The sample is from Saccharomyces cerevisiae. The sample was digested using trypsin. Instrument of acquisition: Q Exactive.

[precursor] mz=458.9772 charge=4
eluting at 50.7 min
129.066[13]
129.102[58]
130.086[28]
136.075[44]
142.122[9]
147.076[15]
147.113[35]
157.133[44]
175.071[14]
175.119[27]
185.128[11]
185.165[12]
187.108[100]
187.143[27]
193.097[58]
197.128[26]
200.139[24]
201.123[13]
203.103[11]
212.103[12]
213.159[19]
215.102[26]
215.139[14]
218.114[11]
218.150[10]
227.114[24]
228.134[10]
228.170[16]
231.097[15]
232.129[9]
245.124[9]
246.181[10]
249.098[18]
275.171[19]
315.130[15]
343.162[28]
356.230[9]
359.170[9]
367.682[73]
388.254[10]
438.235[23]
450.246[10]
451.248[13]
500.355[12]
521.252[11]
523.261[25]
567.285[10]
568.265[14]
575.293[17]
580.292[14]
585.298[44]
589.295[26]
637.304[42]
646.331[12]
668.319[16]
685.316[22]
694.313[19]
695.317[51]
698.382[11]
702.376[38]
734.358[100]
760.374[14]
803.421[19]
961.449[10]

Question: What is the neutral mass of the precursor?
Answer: By the relation M = (m/z − 1.00728) × 4, M is 1831.880 Da.

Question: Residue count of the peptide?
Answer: Number of residues: 18.

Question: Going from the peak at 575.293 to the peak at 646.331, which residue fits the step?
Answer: Observed difference: 71.038. Matching residue: alanine (A). Residue mass: 71.037.

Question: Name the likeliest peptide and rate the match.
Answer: KNIGDGLSSSNNAHSGFK, 99%

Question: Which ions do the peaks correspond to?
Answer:
- 129.102: y1-H2O
- 130.086: y1-NH3
- 147.113: y1
- 356.230: b3
- 438.235: y4
- 567.285: b6-H2O
- 568.265: y11^2+
- 575.293: y5
- 585.298: b6
- 646.331: y6
- 698.382: b7
- 760.374: y7
- 961.449: y9

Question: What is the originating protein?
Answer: V-type proton ATPase subunit H (VMA13, P41807), residues 54 to 71.

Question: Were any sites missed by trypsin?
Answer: The chain stayed uncut after K1, which makes 1.

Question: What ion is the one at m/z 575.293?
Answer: mz=575.293; ion=y5; description=the last 5 residues (HSGFK), charge 1+